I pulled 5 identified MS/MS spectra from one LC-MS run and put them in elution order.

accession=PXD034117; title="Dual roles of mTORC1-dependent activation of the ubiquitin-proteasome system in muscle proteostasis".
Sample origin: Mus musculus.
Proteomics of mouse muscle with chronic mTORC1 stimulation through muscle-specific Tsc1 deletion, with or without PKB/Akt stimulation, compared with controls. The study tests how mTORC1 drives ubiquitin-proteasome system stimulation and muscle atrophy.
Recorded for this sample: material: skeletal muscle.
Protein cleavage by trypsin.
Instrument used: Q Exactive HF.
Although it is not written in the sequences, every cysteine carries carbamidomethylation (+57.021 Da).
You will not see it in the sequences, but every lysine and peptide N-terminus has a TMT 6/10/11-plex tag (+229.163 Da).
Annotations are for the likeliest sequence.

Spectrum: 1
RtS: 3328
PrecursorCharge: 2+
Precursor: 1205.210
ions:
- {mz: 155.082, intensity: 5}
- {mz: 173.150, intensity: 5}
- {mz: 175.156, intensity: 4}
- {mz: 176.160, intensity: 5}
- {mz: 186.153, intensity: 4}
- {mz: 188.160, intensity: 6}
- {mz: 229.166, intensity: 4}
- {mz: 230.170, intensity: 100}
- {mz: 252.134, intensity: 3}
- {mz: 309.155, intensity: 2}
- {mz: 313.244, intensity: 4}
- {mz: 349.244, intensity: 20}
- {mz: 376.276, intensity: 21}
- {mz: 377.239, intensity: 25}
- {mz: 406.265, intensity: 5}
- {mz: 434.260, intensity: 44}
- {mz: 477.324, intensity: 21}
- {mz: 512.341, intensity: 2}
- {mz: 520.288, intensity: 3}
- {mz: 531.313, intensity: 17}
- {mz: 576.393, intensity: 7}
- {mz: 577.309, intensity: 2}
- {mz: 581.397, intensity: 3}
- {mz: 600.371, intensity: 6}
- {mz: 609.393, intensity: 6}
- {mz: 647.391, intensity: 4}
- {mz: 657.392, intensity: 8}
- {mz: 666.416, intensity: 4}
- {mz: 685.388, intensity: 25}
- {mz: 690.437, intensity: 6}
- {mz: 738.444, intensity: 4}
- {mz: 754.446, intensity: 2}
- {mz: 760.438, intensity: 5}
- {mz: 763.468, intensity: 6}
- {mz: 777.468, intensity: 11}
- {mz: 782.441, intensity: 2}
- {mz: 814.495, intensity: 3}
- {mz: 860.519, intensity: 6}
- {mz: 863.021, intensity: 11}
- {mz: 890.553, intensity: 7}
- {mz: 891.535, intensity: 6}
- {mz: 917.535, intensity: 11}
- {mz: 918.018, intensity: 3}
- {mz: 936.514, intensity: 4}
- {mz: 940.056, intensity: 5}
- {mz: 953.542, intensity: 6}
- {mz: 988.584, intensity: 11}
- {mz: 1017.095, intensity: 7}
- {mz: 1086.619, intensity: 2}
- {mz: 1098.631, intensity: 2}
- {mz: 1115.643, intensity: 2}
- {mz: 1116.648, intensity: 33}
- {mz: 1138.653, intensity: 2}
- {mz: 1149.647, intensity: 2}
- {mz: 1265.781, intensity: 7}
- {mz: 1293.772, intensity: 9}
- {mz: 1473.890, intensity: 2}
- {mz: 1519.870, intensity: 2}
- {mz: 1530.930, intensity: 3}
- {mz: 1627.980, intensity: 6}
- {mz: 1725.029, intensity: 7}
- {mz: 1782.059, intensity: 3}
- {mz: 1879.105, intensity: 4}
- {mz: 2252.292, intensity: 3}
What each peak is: 376.276 (y_1 +K) | 477.324 (y_2 +T) | 576.393 (y_3 +V) | 690.437 (y_4 +N) | 777.468 (y_5 +S) | 890.553 (y_6 +I) | 1116.648 (y_8 +PE) | 1530.930 (y_10 +GK) | 1627.980 (y_11 +P) | 814.495 (y_11²⁺) | 1725.029 (y_12 +P) | 863.021 (y_12²⁺) | 1782.059 (y_13 +G) | 891.535 (y_13²⁺) | 1879.105 (y_14 +P) | 940.056 (y_14²⁺) | 988.584 (y_15²⁺ +P) | 1017.095 (y_16²⁺ +G) | 377.239 (b_1 +F) | 434.260 (b_2 +G) | 531.313 (b_3 +P) | 685.388 (b_5 +PG) | 782.441 (b_6 +P) | 936.514 (b_8 +PG) | 1293.772 (b_9 +K) | 647.391 (b_9²⁺) | 1519.870 (b_11 +PE) | 760.438 (b_11²⁺) | 1098.631 (y_8-H2O) | 349.244 (a_1) | 406.265 (a_2) | 657.392 (a_5) | 754.446 (a_6) | 1265.781 (a_9) | 155.082 (GP internal) | 252.134 (GPP internal) | 309.155 (GPPG internal) | 512.341 (PGK internal) | 609.393 (PPGK internal) | 763.468 (PGPPGK internal) | 230.170 (cleaved tag)
Proposed sequence: FGPPGPPGKPEISNVTK (0.99)
Modifications: only the fixed ones | Elemental formula: C103[13C]12H184N23[15N]3O29 | Calculated monoisotopic mass: 2408.4036 Da | Source protein: Titin (Ttn, A2ASS6) | Location: 22358-22374 | Taxon: Mus musculus

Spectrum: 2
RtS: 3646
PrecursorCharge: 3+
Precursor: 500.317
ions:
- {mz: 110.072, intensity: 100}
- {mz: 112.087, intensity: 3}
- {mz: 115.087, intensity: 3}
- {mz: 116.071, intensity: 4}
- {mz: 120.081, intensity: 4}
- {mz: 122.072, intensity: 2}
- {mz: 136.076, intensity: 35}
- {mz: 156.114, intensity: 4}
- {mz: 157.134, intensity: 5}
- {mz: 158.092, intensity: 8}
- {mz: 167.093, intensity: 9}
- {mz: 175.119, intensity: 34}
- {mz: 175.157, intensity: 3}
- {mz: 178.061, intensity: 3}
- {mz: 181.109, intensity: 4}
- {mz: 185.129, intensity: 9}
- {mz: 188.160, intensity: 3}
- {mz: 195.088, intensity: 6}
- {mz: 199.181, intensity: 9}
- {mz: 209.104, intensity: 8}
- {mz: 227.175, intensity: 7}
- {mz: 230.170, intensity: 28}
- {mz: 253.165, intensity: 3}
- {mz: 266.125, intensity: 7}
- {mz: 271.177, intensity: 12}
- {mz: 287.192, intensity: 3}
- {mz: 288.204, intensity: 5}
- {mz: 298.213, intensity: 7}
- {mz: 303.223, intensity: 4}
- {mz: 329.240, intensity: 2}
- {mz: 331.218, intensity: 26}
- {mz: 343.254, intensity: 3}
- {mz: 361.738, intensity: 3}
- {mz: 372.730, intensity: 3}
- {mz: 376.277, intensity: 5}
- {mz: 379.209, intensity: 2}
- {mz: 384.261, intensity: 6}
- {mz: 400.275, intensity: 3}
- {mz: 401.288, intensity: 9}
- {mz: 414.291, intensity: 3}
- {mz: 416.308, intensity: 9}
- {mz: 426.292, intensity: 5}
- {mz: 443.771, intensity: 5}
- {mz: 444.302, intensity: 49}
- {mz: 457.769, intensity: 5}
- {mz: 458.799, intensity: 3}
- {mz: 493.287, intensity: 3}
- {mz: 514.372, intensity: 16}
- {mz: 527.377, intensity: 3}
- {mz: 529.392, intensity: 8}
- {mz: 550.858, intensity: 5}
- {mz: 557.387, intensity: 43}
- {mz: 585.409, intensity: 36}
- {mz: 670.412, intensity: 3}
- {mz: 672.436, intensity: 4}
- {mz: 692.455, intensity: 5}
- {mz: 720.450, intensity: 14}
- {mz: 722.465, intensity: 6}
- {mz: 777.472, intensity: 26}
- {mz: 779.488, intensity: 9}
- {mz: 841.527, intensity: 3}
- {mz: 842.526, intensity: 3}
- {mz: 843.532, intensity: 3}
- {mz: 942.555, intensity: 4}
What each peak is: 175.119 (y_1 +R) | 288.204 (y_2 +L) | 401.288 (y_3 +L) | 514.372 (y_4 +I) | 585.409 (y_5 +A) | 722.465 (y_6 +H) | 361.738 (y_6²⁺) | 779.488 (y_7 +G) | 942.555 (y_8 +Y) | 331.218 (b_1 +T) | 444.302 (b_2 +L) | 557.387 (b_3 +L) | 720.450 (b_4 +Y) | 777.472 (b_5 +G) | 457.769 (b_6²⁺ +H) | 493.287 (b_7²⁺ +A) | 158.092 (y_1-NH3) | 271.177 (y_2-NH3) | 384.261 (y_3-NH3) | 426.292 (b_2-H2O) | 303.223 (a_1) | 416.308 (a_2) | 529.392 (a_3) | 692.455 (a_4) | 157.134 (AI-CO internal) | 167.093 (GH-CO internal) | 181.109 (HA-CO internal) | 185.129 (AI internal) | 195.088 (GH internal) | 199.181 (LL-CO internal) | 209.104 (HA internal) | 227.175 (LL internal) | 266.125 (GHA internal) | 298.213 (AIL internal) | 379.209 (GHAI internal) | 110.072 (immonium H) | 112.087 (immonium R-NH3) | 136.076 (immonium Y) | 230.170 (cleaved tag)
Proposed sequence: TLLYGHAILLR (0.99)
Modifications: only the fixed ones | Elemental formula: C68[13C]4H120N17[15N]O16 | Calculated monoisotopic mass: 1497.9234 Da

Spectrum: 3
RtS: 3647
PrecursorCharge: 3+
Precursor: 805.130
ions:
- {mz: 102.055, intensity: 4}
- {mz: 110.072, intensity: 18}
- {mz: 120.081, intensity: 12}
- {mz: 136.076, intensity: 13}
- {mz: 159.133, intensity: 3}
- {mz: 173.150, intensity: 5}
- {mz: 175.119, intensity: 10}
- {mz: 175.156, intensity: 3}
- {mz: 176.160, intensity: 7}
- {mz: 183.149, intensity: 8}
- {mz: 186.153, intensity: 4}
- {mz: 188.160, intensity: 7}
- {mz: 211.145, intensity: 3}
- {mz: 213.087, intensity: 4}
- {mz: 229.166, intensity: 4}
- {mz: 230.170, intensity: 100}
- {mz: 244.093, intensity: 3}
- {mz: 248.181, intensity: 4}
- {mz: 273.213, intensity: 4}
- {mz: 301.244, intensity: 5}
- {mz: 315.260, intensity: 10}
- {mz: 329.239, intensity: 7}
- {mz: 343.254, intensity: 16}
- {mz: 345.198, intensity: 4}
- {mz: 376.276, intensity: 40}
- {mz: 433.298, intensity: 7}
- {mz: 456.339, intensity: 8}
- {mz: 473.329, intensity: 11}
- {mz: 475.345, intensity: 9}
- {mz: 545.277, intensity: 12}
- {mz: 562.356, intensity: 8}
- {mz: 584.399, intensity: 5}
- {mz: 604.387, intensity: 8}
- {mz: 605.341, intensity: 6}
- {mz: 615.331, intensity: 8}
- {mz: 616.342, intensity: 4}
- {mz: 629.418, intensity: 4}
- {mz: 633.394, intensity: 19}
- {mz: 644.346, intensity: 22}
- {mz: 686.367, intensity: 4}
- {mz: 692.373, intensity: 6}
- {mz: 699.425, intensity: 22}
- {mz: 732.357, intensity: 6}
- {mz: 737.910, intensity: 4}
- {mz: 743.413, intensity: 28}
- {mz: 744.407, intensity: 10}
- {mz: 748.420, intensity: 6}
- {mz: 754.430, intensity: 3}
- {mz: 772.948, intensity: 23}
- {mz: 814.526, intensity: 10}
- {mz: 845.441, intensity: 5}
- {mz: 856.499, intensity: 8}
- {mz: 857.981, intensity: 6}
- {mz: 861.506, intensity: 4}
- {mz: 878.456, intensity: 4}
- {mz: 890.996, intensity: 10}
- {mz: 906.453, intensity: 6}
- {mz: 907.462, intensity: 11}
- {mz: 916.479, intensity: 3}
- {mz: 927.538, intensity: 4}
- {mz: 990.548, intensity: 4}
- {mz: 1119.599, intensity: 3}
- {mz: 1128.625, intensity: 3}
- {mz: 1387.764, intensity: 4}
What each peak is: 376.276 (y_1 +K) | 562.356 (y_2 +W) | 633.394 (y_3 +A) | 748.420 (y_4 +D) | 861.506 (y_5 +L) | 990.548 (y_6 +E) | 1119.599 (y_7 +E) | 857.981 (y_10²⁺ +HTK) | 343.254 (b_1 +L) | 456.339 (b_2 +L) | 584.399 (b_3 +Q) | 699.425 (b_4 +D) | 890.996 (b_11²⁺) | 315.260 (a_1) | 102.055 (immonium E) | 110.072 (immonium H) | 230.170 (cleaved tag)
Proposed sequence: LLQDHTKEELDAWK (0.99)
Modifications: only the fixed ones | Elemental formula: C101[13C]12H180N23[15N]3O31 | Calculated monoisotopic mass: 2412.3621 Da | Source protein: von Willebrand factor A domain-containing protein 8 (Vwa8, Q8CC88) | Location: 214-227 | Taxon: Mus musculus

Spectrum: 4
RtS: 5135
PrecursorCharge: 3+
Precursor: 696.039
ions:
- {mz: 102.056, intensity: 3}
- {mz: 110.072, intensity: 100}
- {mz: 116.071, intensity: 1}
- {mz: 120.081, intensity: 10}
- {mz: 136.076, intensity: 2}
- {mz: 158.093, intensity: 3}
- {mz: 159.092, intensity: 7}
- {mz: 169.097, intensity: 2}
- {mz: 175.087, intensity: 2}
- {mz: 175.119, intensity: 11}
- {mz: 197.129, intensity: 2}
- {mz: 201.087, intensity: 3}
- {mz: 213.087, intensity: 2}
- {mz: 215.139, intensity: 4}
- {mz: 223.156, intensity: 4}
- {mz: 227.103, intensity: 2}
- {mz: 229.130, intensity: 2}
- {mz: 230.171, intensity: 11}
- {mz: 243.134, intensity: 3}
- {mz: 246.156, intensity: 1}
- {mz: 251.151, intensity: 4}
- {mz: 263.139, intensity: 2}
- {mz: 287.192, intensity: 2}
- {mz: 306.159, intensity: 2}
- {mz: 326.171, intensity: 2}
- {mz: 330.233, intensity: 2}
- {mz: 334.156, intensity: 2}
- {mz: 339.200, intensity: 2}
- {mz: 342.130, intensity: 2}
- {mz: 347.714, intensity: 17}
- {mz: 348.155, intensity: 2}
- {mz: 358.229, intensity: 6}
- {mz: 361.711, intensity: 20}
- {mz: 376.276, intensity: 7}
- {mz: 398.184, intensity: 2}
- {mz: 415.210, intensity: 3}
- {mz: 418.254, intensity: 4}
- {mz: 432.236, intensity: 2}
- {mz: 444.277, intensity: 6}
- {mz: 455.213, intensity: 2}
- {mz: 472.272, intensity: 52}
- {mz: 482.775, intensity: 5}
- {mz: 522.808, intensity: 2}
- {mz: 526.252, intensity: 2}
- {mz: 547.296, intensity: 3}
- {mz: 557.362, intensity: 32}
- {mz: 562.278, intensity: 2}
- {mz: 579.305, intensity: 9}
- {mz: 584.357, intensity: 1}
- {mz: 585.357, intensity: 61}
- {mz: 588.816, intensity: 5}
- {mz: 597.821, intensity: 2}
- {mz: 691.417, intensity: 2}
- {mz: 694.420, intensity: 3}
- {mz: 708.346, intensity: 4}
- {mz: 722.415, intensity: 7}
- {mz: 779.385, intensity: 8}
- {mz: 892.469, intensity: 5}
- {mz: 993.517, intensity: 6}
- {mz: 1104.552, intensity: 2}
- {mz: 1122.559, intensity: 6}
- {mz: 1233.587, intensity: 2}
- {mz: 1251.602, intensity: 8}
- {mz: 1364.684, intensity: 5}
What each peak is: 175.119 (y_1 +R) | 246.156 (y_2 +A) | 432.236 (y_3 +W) | 579.305 (y_4 +F) | 708.346 (y_5 +E) | 779.385 (y_6 +A) | 892.469 (y_7 +L) | 993.517 (y_8 +T) | 1122.559 (y_9 +E) | 1251.602 (y_10 +E) | 1364.684 (y_11 +L) | 287.192 (b_1 +G) | 358.229 (b_2 +A) | 472.272 (b_3 +N) | 585.357 (b_4 +L) | 722.415 (b_5 +H) | 361.711 (b_5²⁺) | 418.254 (b_6²⁺ +L) | 482.775 (b_7²⁺ +E) | 547.296 (b_8²⁺ +E) | 597.821 (b_9²⁺ +T) | 158.093 (y_1-NH3) | 229.130 (y_2-NH3) | 415.210 (y_3-NH3) | 562.278 (y_4-NH3) | 1104.552 (y_9-H2O) | 1233.587 (y_10-H2O) | 588.816 (b_9-H2O²⁺) | 330.233 (a_2) | 444.277 (a_3) | 557.362 (a_4) | 694.420 (a_5) | 197.129 (TL-H2O internal) | 201.087 (AE internal) | 215.139 (TL internal) | 223.156 (LH-CO internal) | 243.134 (LE internal) | 251.151 (LH internal) | 306.159 (FW-CO internal) | 334.156 (FW internal) | 348.155 (AEF internal) | 102.056 (immonium E) | 110.072 (immonium H) | 120.081 (immonium F) | 159.092 (immonium W) | 230.171 (cleaved tag)
Proposed sequence: GANLHLEETLAEFWAR (0.99)
Modifications: only the fixed ones | Elemental formula: C92[13C]4H145N24[15N]O27 | Calculated monoisotopic mass: 2085.0846 Da | Source protein: Glypican-1 (Gpc1, Q9QZF2) | Location: 154-169 | Taxon: Mus musculus

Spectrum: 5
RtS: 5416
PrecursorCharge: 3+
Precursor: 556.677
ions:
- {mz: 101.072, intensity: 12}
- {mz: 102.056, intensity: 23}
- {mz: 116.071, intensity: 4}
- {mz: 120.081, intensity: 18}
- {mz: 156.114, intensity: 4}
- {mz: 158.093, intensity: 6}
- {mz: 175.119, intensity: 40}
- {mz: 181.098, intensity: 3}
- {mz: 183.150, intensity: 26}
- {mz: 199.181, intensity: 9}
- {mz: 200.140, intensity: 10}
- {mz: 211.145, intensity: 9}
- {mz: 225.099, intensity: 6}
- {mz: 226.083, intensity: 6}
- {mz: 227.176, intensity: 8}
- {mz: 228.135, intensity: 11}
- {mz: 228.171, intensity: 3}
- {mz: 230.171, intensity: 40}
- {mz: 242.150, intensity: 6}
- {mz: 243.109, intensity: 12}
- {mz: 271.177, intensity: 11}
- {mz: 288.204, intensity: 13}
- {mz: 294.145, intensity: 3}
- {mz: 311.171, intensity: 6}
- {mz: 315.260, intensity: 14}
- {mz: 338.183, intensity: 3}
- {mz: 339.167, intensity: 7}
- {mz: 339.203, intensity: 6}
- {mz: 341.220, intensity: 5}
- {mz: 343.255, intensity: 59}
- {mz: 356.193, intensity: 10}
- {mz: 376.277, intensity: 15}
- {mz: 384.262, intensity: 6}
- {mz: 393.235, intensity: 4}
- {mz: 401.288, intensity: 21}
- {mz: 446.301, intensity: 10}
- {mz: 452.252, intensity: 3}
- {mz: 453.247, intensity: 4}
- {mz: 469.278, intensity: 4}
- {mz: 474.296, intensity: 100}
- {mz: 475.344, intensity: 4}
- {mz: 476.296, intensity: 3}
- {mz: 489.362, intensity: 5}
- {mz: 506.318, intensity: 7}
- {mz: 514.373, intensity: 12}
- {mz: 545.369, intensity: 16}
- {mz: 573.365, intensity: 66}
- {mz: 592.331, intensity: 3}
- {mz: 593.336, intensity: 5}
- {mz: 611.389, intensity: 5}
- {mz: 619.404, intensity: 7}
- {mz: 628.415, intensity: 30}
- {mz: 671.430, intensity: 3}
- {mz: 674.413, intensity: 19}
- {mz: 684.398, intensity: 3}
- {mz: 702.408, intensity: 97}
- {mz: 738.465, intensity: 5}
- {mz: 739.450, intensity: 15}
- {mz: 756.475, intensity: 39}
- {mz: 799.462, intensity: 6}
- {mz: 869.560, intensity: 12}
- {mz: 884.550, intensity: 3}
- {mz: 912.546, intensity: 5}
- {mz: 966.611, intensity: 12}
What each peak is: 175.119 (y_1 +R) | 288.204 (y_2 +I) | 401.288 (y_3 +L) | 514.373 (y_4 +I) | 628.415 (y_5 +N) | 756.475 (y_6 +Q) | 869.560 (y_7 +L) | 966.611 (y_8 +P) | 343.255 (b_1 +L) | 474.296 (b_2 +M) | 573.365 (b_3 +V) | 702.408 (b_4 +E) | 799.462 (b_5 +P) | 912.546 (b_6 +L) | 158.093 (y_1-NH3) | 271.177 (y_2-NH3) | 384.262 (y_3-NH3) | 611.389 (y_5-NH3) | 739.450 (y_6-NH3) | 684.398 (b_4-H2O) | 315.260 (a_1) | 446.301 (a_2) | 545.369 (a_3) | 674.413 (a_4) | 884.550 (a_6) | 183.150 (PL-CO internal) | 199.181 (IL-CO internal) | 200.140 (NI-CO internal) | 211.145 (PL internal) | 227.176 (IL internal) | 228.135 (NI internal) | 242.150 (LQ internal) | 243.109 (QN internal) | 339.203 (PLQ internal) | 341.220 (NIL internal) | 356.193 (LQN internal) | 453.247 (PLQN internal) | 469.278 (LQNI internal) | 101.072 (immonium Q) | 102.056 (immonium E) | 230.171 (cleaved tag)
Proposed sequence: LMVEPLQNILIR (0.99)
Modifications: only the fixed ones | Elemental formula: C73[13C]4H135N18[15N]O19S | Calculated monoisotopic mass: 1667.0007 Da | Source protein: Cullin-2 (Cul2, Q9D4H8) | Location: 150-161 | Taxon: Mus musculus